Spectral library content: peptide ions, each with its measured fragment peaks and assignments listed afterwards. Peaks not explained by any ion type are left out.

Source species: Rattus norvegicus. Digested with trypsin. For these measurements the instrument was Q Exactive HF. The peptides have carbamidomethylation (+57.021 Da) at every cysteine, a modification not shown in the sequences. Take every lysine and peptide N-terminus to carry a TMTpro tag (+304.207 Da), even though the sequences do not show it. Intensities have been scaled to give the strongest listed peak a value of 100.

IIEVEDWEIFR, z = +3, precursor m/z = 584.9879
120.081 (11) "F immonium", 158.092 (4) "y(1)-17", 159.092 (33) "W immonium", 175.119 (18) "y(1)", 201.123 (6) "internal EV-28",
215.139 (2) "internal IE-28", 227.066 (3) "internal ED-18", 229.118 (4) "internal EV", 243.134 (3) "internal IE", 245.077 (3) "internal ED",
274.119 (6) "internal DW-28", 302.113 (5) "internal DW", 305.161 (9) "y(2)-17", 305.214 (8) "tag ion", 316.129 (5) "internal WE",
322.187 (13) "y(2)", 344.145 (2) "internal VED", 390.303 (13) "a(1)", 413.146 (3) "internal EDW-18", 418.248 (3) "y(3)-17",
418.298 (56) "b(1)", 431.156 (7) "internal EDW", 435.271 (23) "y(3)", 503.387 (3) "a(2)", 531.382 (46) "b(2)",
546.303 (4) "y(4)-18", 560.198 (2) "internal EDWE", 564.314 (34) "y(4)", 632.430 (8) "a(3)", 660.425 (100) "b(3)",
731.499 (3) "a(4)", 733.366 (5) "y(5)-17", 750.393 (52) "y(5)", 759.493 (21) "b(4)", 865.420 (47) "y(6)",
888.535 (5) "b(5)", 976.452 (11) "y(7)-18", 994.462 (33) "y(7)", 1003.562 (16) "b(6)", 1093.532 (11) "y(8)",
1204.561 (3) "y(9)-18", 1222.574 (3) "y(9)"
ID confidence: secure